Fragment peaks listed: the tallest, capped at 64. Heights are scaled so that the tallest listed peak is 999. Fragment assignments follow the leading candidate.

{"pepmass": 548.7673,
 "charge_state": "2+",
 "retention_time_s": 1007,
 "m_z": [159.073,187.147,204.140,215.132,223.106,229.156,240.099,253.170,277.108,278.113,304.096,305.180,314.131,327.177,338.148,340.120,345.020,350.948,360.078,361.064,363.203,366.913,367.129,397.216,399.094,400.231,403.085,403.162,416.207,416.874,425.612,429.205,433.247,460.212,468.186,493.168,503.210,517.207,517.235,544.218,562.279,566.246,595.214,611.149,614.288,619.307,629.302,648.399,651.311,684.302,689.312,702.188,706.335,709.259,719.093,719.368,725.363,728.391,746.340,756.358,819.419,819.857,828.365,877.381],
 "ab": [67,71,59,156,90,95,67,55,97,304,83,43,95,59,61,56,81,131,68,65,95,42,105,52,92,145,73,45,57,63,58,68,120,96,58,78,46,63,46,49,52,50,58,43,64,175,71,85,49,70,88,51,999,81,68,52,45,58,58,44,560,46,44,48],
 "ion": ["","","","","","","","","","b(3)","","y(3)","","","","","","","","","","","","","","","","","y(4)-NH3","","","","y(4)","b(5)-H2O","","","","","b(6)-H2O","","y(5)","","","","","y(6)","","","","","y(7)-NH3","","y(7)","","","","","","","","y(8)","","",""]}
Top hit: GGYISGEQTGK
Assignment confidence: almost certain
Modifications: none
Elemental formula: C46H73N13O18
Precursor mass error: +0.4 ppm
Intensity explained: 41%
Cleavages seen: 6 of 10
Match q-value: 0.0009
Source protein: Peroxisomal acyl-coenzyme A oxidase 3 (Acox3, Q63448)
Location: 610-620
Species: Rattus norvegicus
Observed mass: 1095.520 Da
Stretches of unproven order: G1-Y3, T9-K11

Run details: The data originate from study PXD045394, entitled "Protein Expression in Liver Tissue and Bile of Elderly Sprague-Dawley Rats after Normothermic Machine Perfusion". Species: Rattus norvegicus. Liver tissue homogenized and lyophilized; bile after 6 h perfusion; FASP digestion and desalting; nanoHPLC (UltiMate 3000) coupled to ESI-QTOF Impact II; ProteinScape label-free quantification, emPAI for bile. The sample: strain: Sprague-Dawley; material: liver tissue. Cleavage enzyme: trypsin. Source instrument: impact II.